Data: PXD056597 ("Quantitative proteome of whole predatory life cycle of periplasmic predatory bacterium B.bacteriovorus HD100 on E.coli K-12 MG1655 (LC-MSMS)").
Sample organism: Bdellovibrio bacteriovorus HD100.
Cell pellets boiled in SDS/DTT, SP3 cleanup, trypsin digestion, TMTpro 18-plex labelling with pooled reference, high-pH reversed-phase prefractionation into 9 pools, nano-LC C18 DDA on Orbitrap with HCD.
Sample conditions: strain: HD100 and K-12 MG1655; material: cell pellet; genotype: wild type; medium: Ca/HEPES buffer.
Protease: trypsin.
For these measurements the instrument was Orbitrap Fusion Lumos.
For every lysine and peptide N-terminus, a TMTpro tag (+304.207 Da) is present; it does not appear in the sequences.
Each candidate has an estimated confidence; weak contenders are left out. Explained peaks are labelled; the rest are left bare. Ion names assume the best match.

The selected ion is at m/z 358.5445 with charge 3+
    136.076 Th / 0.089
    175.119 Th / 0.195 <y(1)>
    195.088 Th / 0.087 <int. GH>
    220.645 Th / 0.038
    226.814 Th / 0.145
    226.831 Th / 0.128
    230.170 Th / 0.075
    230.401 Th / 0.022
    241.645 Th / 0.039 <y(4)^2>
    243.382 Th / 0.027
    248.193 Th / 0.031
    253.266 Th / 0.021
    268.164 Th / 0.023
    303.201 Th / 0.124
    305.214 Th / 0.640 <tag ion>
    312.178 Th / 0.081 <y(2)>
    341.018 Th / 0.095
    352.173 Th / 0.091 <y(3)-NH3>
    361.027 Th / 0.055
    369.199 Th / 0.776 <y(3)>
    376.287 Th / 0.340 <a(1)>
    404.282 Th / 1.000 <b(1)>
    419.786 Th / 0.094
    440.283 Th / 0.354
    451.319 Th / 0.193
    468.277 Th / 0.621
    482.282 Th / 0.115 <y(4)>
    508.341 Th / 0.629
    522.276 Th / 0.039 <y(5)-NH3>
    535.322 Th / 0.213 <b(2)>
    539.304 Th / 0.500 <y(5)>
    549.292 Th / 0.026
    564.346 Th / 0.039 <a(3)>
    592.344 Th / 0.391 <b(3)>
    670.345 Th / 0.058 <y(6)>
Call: VMGIGHR
Conf.: 0.99
Monoisotopic mass: 1072.6136 Da | Intensity explained: 62% | Protein: Citrate synthase (citZ, Q6MQB4) | Protein's organism: Bdellovibrio bacteriovorus | Order taken from the database: none